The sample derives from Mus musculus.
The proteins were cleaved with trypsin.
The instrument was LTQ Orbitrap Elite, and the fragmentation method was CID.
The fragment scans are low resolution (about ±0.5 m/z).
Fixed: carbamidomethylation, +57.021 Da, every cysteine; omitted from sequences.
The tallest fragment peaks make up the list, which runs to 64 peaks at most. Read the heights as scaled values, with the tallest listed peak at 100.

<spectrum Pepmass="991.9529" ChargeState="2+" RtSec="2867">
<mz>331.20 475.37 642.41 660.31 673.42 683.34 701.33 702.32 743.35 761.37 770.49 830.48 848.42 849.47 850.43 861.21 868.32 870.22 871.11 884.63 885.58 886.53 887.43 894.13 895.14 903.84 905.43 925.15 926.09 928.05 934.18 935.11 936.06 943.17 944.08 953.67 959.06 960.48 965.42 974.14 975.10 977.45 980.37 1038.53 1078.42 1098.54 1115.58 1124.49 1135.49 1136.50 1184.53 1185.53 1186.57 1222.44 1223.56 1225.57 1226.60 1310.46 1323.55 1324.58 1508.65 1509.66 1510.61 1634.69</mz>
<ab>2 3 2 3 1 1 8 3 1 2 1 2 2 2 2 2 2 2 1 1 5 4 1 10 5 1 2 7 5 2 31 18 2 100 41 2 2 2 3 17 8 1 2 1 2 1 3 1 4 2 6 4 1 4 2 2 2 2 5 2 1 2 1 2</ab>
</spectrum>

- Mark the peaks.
  331.20 (y3); 475.37 (y5); 642.41 (b6-H2O); 660.31 (b6); 701.33 (y7); 702.32 (y7+i); 830.48 (b8-H2O); 868.32 (y8); 885.58 (y18-H3PO4(2+)); 905.43 (b9); 934.18 (y18(2+)); 943.17 (precursor-H3PO4(2+)); 1078.42 (y10); 1115.58 (b11); 1124.49 (y12-H3PO4); 1135.49 (y11); 1136.50 (y11+i); 1184.53 (b12-H3PO4); 1185.53 (b12-H3PO4+i); 1222.44 (y12); 1223.56 (y12+i); 1225.57 (y13-H3PO4); 1323.55 (y13); 1508.65 (b14); 1634.69 (b16-H2O)

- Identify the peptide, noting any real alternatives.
  - DKTESVTSGPLS(+79.97)PEGSPSK [very high]